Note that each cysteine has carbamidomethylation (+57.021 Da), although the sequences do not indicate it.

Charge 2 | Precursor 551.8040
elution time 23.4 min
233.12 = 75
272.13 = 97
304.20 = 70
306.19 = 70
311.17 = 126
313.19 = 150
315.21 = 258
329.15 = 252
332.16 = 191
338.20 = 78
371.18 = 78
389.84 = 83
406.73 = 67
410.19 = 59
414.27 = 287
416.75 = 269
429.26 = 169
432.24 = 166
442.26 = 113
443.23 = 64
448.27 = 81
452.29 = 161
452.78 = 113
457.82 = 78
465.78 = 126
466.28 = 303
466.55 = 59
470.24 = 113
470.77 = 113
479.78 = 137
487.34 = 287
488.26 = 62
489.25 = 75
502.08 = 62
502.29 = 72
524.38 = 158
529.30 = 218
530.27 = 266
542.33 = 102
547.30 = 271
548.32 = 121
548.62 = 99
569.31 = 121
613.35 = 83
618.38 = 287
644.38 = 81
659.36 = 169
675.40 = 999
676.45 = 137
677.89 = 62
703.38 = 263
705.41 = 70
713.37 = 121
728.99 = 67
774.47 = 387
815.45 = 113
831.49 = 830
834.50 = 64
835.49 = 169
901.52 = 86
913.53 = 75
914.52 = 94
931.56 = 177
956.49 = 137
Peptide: [Carbamyl]-EVGVGMALRK, 0.90
Modifications: carbamylation on the N-terminus; Elemental formula: C46H83N15O14S; Theoretical neutral mass: 1101.5965 Da; Share of listed intensity explained: 37%; Bond coverage: 7 of 9; Neutral mass: 1101.593 Da; Residues whose order the peaks leave open: A7-R9
Fragment assignments:
272.13: b2
313.19: int. VGVG
329.15: b3
338.20: y6++
465.78: y9++
470.24: b9-NH3++
487.34: y4
618.38: y5
675.40: y6
774.47: y7
831.49: y8
913.53: y9-NH3
956.49: b9

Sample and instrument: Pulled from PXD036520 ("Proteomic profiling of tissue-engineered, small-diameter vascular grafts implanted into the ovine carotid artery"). Sample organism: Ovis aries. Proteomic profiling of biodegradable small-diameter tissue-engineered vascular grafts explanted from the sheep carotid artery after long-term implantation, to find molecular signatures of graft remodelling or failure. Grafts are compared with intact contralateral carotid arteries from the same animals. Digest: trypsin. Analysis was carried out on timsTOF Pro.